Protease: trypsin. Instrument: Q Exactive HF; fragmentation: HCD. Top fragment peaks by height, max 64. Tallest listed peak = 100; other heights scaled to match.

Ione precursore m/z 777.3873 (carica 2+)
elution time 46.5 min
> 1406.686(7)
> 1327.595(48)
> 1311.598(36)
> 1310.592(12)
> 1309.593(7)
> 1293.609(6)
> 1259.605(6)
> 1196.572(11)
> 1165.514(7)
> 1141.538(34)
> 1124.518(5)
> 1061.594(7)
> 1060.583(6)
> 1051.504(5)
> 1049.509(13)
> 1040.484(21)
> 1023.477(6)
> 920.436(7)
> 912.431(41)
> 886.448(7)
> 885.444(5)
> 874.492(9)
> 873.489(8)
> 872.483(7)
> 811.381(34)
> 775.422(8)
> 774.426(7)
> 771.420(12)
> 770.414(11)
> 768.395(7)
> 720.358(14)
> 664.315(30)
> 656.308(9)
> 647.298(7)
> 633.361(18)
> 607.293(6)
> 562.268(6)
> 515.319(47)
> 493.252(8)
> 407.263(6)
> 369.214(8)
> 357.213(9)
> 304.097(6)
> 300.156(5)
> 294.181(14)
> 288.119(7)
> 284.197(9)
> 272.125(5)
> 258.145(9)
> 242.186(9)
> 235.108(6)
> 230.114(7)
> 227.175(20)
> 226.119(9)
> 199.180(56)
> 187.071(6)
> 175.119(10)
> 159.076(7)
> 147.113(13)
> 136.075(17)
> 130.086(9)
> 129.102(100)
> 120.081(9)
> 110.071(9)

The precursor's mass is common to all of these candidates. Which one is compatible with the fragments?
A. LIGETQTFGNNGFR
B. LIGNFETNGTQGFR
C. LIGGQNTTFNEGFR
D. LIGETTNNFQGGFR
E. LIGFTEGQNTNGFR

A
b and y ions with a match: 11 for A, 5 for B, 6 for C, 7 for D and 7 for E.

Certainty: 0.99
Annotation: {"175.12": "y1", "493.25": "y4", "607.29": "y5", "664.32": "y6", "811.38": "y7", "912.43": "y8", "1040.48": "y9", "1141.54": "y10", "1327.60": "y12", "227.18": "b2", "284.20": "b3", "1124.52": "y10-NH3", "562.27": "y10-H2O^2+", "1309.59": "y12-H2O", "199.18": "a2", "159.08": "internal-GE-CO", "187.07": "internal-GE", "230.11": "internal-TQ", "288.12": "internal-GET", "300.16": "internal-IGE", "120.08": "immonium F"}